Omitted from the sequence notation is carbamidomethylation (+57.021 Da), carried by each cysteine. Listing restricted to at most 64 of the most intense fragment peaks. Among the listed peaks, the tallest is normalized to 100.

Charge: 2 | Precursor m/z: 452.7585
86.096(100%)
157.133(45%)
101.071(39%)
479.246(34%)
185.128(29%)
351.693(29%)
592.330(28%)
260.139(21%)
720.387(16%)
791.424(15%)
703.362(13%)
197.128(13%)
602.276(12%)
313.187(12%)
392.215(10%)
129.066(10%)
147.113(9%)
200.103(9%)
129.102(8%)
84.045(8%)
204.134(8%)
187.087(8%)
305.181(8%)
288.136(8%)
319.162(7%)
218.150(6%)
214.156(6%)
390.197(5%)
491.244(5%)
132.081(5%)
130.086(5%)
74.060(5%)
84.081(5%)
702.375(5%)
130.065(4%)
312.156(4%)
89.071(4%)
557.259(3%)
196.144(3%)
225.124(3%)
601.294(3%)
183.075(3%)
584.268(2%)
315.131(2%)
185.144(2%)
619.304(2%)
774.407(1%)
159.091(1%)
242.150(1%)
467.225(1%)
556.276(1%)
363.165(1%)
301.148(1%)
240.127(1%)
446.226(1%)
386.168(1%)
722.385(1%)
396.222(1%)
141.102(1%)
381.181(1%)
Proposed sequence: LAQISSSAK - 0.99
Precursor mass error: -0.1 ppm; Intensity explained: 74%; Cleavages seen: 8 of 8; Protein match: Malate:quinone oxidoreductase (mqo, O24913); Position in protein: 41-49; Neutral mass: 903.502 Da
Fragment annotation:
86.10: L/I immonium
157.13: a2
101.07: Q immonium
479.25: y5
185.13: b2
351.69: y7-H2O++
592.33: y6
720.39: y7
791.42: y8
703.36: y7-NH3
313.19: b3
392.22: y4
147.11: y1
200.10: internal-AQ
129.10: y1-H2O
84.05: Q-NH3 immonium
305.18: y3
218.15: y2
214.16: internal-QI-CO
130.09: y1-NH3
84.08: K-NH3 immonium
702.38: y7-H2O
242.15: internal-QI
240.13: y5++

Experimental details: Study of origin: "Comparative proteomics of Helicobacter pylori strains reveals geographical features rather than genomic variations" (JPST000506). The protease used was trypsin.